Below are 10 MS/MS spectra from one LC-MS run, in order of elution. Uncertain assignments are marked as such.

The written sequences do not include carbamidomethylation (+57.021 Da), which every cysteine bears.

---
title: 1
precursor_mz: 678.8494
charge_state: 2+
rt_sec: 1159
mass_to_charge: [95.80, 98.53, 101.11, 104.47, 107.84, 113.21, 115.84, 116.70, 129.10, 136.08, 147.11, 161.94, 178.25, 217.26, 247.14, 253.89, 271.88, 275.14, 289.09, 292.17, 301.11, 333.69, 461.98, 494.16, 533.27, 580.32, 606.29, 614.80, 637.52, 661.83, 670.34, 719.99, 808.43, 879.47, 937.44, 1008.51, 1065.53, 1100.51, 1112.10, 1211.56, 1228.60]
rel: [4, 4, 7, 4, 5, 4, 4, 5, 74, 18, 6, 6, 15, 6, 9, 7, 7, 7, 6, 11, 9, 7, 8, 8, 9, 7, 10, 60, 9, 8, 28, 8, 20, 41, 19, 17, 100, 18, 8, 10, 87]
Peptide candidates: {"KYGEAEVNYRK": "firm"}
Modified residues: none | Chemical formula: C60H93N17O19 | Neutral mass: 1355.684 Da
Matched peaks: 101.11: a1, 129.10: y1-H2O, 136.08: immonium Y, 147.11: y1, 275.14: b5^2, 292.17: b2, 533.27: y9^2, 580.32: y4, 606.29: y10-NH3^2, 614.80: y10^2, 670.34: parent-NH3^2, 808.43: y6, 879.47: y7, 1008.51: y8, 1065.53: y9, 1211.56: y10-NH3, 1228.60: y10

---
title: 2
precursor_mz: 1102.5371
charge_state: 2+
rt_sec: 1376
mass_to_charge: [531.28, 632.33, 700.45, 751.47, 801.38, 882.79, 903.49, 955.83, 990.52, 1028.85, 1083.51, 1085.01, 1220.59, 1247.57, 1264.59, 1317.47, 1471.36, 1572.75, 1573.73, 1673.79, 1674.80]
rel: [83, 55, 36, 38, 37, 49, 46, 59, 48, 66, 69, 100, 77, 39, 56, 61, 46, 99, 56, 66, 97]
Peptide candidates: {"LHTSNGTTTATESGTITPGETK": "tentative"}
Neutral mass: 2203.060 Da
Matched peaks: 531.28: y5, 632.33: y6, 903.49: y9, 990.52: y10, 1220.59: y12, 1572.75: b16, 1673.79: b17, 1674.80: b17 iso1

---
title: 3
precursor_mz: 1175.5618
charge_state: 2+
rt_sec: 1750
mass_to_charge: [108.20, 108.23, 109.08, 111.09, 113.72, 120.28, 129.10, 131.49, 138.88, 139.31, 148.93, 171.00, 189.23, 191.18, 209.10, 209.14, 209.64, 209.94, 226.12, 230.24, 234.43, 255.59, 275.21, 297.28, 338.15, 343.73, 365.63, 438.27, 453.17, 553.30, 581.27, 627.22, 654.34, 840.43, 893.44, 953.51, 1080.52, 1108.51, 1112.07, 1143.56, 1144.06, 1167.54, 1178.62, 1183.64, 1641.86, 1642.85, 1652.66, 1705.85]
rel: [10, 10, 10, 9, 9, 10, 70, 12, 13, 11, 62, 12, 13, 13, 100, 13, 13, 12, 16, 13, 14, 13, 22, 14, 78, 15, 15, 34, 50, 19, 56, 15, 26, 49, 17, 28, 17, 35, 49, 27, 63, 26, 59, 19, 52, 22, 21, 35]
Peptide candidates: {"AHEDKPM[Oxidation]SM[Oxidation]LPQIWTDYKK": "firm"}
Modified residues: oxidation on M7 and oxidation on M9 | Chemical formula: C104H160N26O32S2 | Neutral mass: 2349.109 Da
Matched peaks: 129.10: y1-H2O, 209.10: b2, 275.21: y2, 338.15: b3, 438.27: y3, 453.17: b4, 553.30: y4, 581.27: b5, 654.34: y5, 840.43: y6, 953.51: y7, 1108.51: b10-CH4SO, 1178.62: y9, 1705.85: y14-CH4SO

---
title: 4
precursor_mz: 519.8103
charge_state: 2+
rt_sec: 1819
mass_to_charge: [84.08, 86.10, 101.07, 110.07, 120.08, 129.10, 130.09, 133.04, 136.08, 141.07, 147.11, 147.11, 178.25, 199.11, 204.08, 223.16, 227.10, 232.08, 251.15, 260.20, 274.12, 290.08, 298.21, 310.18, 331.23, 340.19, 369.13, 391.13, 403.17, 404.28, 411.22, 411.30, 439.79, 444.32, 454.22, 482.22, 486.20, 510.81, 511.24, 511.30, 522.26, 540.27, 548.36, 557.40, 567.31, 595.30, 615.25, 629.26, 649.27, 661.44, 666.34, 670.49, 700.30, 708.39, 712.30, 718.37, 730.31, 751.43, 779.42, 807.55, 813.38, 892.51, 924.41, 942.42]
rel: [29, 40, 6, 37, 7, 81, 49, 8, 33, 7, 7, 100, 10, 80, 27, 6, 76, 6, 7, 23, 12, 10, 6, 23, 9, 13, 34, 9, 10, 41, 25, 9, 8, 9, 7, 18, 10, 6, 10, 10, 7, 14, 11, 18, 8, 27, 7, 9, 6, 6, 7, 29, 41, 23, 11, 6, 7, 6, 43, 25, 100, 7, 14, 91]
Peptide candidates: {"CAHILLALK": "firm"}
Modified residues: only the fixed ones | Chemical formula: C47H83N13O11S | Neutral mass: 1037.606 Da
Matched peaks: 84.08: immonium K-NH3, 86.10: immonium L/I, 110.07: immonium H, 129.10: y1-H2O, 130.09: y1-NH3, 133.04: a1, 147.11: y1, 204.08: a2, 223.16: int. HI-CO, 232.08: b2, 251.15: int. HI, 260.20: y2, 298.21: int. LLA, 331.23: y3, 369.13: b3, 404.28: y7^2, 411.30: int. ILLA, 439.79: y8^2, 444.32: y4, 454.22: a4, 482.22: b4, 510.81: parent-H2O^2, 511.30: parent-NH3^2, 557.40: y5, 567.31: a5, 595.30: b5, 670.49: y6, 708.39: b6, 751.43: a7, 779.42: b7, 807.55: y7, 892.51: b8

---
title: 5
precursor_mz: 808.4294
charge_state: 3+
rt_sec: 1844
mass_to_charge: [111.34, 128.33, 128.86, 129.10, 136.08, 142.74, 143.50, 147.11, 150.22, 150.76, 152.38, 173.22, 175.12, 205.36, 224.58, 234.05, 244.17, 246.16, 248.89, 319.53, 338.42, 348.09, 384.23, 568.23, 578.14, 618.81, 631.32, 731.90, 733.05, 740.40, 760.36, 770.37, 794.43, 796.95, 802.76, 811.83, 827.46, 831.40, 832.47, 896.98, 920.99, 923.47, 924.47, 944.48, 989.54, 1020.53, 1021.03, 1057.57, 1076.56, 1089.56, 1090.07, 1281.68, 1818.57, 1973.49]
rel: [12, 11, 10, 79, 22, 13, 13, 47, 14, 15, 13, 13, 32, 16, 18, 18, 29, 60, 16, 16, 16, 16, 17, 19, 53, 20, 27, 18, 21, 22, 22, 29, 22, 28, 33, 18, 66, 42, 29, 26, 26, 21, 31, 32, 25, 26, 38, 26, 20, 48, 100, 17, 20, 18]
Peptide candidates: {"INRAEADRQQAILIAEGQAEAR": "good"}
Modified residues: none | Chemical formula: C100H171N35O35 | Neutral mass: 2422.266 Da
Matched peaks: 175.12: y1, 246.16: y2, 384.23: b3, 618.81: b11-NH3^2, 631.32: y6, 731.90: b13-NH3^2, 740.40: b13^2, 760.36: y7, 770.37: b7, 796.95: b14^2, 802.76: parent-NH3^3, 827.46: y15^2, 831.40: y8, 832.47: b15^2, 896.98: b16^2, 944.48: y9, 1020.53: y19^2, 1021.03: y19^2 iso1, 1057.57: y10, 1089.56: b20^2, 1090.07: y20-NH3^2

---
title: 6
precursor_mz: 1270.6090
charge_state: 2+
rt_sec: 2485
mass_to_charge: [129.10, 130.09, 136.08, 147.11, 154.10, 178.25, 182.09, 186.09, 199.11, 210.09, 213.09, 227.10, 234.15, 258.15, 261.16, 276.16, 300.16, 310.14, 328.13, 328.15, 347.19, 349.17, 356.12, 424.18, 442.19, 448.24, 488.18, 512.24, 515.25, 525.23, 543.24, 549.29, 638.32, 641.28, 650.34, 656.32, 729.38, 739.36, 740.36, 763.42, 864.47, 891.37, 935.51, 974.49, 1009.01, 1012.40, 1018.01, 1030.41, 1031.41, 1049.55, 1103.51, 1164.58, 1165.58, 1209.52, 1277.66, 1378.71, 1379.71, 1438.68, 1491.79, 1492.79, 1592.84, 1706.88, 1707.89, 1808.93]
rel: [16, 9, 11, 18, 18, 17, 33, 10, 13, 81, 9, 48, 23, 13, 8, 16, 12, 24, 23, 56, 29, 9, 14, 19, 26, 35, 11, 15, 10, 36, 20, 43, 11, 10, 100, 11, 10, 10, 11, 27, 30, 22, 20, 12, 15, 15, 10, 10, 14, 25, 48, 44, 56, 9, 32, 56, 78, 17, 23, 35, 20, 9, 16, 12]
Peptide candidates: {"FVRDELNNNGTYIISYEYDSK": "good"}
Modified residues: none | Chemical formula: C113H166N28O39 | Neutral mass: 2539.203 Da
Matched peaks: 129.10: y1-H2O, 130.09: y1-NH3, 136.08: immonium Y, 147.11: y1, 234.15: y2, 349.17: y3, 512.24: y4, 641.28: y5, 891.37: y7, 1438.68: y12

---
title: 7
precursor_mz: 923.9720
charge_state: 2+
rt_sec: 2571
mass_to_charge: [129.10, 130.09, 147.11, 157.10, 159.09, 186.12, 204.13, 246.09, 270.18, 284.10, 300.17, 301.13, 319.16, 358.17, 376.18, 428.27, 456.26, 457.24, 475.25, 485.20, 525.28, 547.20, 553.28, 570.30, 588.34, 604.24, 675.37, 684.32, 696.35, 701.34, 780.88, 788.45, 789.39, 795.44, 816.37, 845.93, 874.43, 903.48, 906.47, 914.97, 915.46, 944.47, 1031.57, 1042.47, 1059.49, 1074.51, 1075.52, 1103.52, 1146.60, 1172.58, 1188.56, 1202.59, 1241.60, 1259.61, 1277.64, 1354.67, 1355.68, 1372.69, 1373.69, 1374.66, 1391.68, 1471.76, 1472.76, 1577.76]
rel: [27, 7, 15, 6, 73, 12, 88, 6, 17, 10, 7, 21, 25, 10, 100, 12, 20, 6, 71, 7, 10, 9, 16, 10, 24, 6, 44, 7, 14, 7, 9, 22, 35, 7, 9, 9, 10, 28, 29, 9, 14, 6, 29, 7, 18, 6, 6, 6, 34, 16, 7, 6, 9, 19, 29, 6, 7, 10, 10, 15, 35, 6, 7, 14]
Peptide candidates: {"VGIWNMDKDISIVGDGK": "firm"}
Modified residues: none | Chemical formula: C81H131N21O26S | Species: Prevotella intermedia | Neutral mass: 1845.929 Da
Matched peaks: 129.10: a2, 130.09: y1-NH3, 147.11: y1, 157.10: b2, 159.09: immonium W, 186.12: y2-H2O, 204.13: y2, 246.09: int. NM, 270.18: b3, 300.17: int. IW, 301.13: int. WN, 319.16: y3, 358.17: y4-H2O, 376.18: y4, 428.27: a4, 456.26: b4, 457.24: y5-H2O, 475.25: y5, 547.20: int. WNMD, 553.28: b5-NH3, 570.30: b5, 588.34: y6, 675.37: y7, 684.32: b6-NH3, 696.35: y13^2, 701.34: b6, 780.88: y14-NH3^2, 788.45: y8, 789.39: y14^2, 816.37: b7, 845.93: y15^2, 874.43: y16^2, 903.48: y9, 914.97: parent-H2O^2, 915.46: parent-NH3^2, 944.47: b8, 1031.57: y10, 1042.47: b9-NH3, 1059.49: b9, 1146.60: y11, 1172.58: b10, 1241.60: b11-H2O, 1259.61: b11, 1277.64: y12, 1354.67: b12-H2O, 1355.68: b12-NH3, 1372.69: b12, 1373.69: y13-H2O, 1374.66: y13-NH3, 1391.68: y13, 1471.76: b13, 1472.76: b13 iso1, 1577.76: y14

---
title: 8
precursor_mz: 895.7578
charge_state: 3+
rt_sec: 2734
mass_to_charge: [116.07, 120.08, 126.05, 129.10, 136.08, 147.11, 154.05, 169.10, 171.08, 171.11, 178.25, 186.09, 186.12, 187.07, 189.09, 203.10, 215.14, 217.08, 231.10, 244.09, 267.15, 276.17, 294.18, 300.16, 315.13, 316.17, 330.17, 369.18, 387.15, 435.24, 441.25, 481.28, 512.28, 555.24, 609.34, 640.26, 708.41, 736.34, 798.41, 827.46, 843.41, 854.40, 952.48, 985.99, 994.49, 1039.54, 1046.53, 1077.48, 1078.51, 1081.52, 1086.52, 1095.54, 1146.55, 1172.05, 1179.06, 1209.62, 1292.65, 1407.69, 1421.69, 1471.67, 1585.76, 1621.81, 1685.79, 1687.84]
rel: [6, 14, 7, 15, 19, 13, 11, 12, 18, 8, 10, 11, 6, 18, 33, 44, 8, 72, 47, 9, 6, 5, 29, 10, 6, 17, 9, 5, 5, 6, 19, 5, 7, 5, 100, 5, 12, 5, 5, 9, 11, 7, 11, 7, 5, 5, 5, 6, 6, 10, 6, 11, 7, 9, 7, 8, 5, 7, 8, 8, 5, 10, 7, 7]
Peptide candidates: {"TIGDVEHELTTPDCATFYTPVYR": "tentative"}
Neutral mass: 2684.252 Da
Matched peaks: 120.08: immonium F, 136.08: immonium Y, 215.14: b2, 369.18: b4-H2O, 736.34: y12-H2O^2, 798.41: y6, 994.49: b9, 1046.53: y8, 1095.54: b10, 1471.67: y12-H2O

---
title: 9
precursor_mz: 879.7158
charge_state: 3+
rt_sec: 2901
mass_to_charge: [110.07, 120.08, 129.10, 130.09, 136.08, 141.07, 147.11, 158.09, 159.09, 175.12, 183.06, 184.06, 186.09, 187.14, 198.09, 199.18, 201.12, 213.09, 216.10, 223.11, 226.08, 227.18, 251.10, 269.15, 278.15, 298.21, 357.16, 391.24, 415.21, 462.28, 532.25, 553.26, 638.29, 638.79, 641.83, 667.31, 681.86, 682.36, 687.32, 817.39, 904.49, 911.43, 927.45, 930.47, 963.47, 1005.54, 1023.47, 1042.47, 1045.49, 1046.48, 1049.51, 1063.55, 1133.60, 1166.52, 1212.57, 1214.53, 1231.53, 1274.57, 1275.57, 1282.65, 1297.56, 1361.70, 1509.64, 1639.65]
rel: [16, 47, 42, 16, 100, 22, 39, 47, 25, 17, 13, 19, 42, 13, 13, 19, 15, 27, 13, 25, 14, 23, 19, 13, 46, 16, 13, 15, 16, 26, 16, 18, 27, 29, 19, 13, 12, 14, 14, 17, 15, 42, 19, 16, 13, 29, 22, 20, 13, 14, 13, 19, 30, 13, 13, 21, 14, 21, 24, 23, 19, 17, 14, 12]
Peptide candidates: {"NAGDWQNVIMFM[Oxidation]GDDGNNNLHMK": "fair", "NAGDWQNVIM[Oxidation]FMGDDGNNNLHMK": "speculative"}
Neutral mass: 2636.126 Da
Matched peaks for the first candidate: 110.07: immonium H, 120.08: immonium F, 129.10: y1-H2O, 130.09: y1-NH3, 147.11: y1, 158.09: a2, 159.09: immonium W, 186.09: b2, 226.08: b3-NH3, 278.15: y2, 415.21: y3, 927.45: y8, 1042.47: y9, 1214.53: y11, 1297.56: y12-CH4SO, 1639.65: y14

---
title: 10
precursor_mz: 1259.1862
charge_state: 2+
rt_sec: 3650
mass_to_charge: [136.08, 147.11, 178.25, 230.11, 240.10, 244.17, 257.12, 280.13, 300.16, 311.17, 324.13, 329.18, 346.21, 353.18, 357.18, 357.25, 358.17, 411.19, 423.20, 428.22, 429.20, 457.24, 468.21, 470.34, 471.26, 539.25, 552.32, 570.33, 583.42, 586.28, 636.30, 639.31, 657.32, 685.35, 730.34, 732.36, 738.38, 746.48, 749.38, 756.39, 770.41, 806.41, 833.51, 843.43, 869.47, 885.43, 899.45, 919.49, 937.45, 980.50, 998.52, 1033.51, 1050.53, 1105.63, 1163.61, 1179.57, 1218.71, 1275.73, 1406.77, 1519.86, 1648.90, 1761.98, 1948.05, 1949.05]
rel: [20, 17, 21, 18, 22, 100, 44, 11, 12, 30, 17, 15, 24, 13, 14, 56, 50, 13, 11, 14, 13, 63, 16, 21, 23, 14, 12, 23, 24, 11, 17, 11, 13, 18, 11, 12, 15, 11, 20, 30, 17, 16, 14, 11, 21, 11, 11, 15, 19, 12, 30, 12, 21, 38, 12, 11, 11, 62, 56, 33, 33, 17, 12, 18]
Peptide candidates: {"VTQQIDALEIMGINSASYLILPK": "firm"}
Modified residues: none | Chemical formula: C113H189N27O35S | Neutral mass: 2516.358 Da
Matched peaks: 136.08: immonium Y, 147.11: y1, 230.11: int. TQ, 244.17: y2, 257.12: int. QQ, 300.16: int. IDA, 311.17: b3-H2O, 329.18: b3, 357.18: int. QID, 357.25: y3, 358.17: int. TQQ, 428.22: int. QIDA, 429.20: int. DALE, 457.24: b4, 470.34: y4, 471.26: int. TQQI, 552.32: b5-H2O, 570.33: b5, 583.42: y5, 685.35: b6, 738.38: b7-H2O, 746.48: y6, 756.39: b7, 833.51: y7, 869.47: b8, 980.50: b9-H2O, 998.52: b9, 1105.63: y10, 1218.71: y11, 1275.73: y12, 1406.77: y13, 1519.86: y14, 1648.90: y15, 1761.98: y16, 1948.05: y18, 1949.05: y18 iso1

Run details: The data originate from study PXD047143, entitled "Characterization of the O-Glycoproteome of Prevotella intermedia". This one is from Prevotella intermedia ATCC 25611 = DSM 20706. Sample details: strain: ATCC 25611. The protease used was trypsin. Tandem mass spectra were obtained on Orbitrap Fusion Lumos.